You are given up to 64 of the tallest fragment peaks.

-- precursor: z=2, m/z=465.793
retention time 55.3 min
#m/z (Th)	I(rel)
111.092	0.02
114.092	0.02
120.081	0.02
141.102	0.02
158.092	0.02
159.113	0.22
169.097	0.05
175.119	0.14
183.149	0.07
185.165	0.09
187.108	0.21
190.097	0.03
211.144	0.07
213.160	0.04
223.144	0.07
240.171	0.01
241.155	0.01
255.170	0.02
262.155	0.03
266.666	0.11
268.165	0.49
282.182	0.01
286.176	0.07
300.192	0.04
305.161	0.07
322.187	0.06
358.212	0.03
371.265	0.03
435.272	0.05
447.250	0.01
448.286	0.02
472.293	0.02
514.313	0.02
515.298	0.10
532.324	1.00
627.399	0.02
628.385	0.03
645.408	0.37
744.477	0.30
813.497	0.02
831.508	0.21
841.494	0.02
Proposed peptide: VSVLPIFR
P(correct): 99%
Chemical formula: C45H75N11O10 | Calculated monoisotopic mass: 929.5698 Da | Share of listed intensity explained: 92% | Cleavages seen: 7 of 7 | Species: Homo sapiens | Observed mass: 929.571 Da
Peak assignments:
* 175.119 = y1
* 322.187 = y2
* 435.272 = y3
* 532.324 = y4
* 266.666 = y4^2
* 645.408 = y5
* 744.477 = y6
* 831.508 = y7
* 187.108 = b2
* 286.176 = b3
* 158.092 = y1-NH3
* 305.161 = y2-NH3
* 514.313 = y4-H2O
* 515.298 = y4-NH3
* 628.385 = y5-NH3
* 813.497 = y7-H2O
* 169.097 = b2-H2O
* 268.165 = b3-H2O
* 159.113 = a2
* 183.149 = int. LP-CO
* 185.165 = int. VL-CO
* 211.144 = int. LP
* 213.160 = int. VL
* 282.182 = int. SVL-H2O
* 300.192 = int. SVL
* 358.212 = int. PIF
* 120.081 = F immonium

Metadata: The sample is from Homo sapiens. Dissociation method: HCD.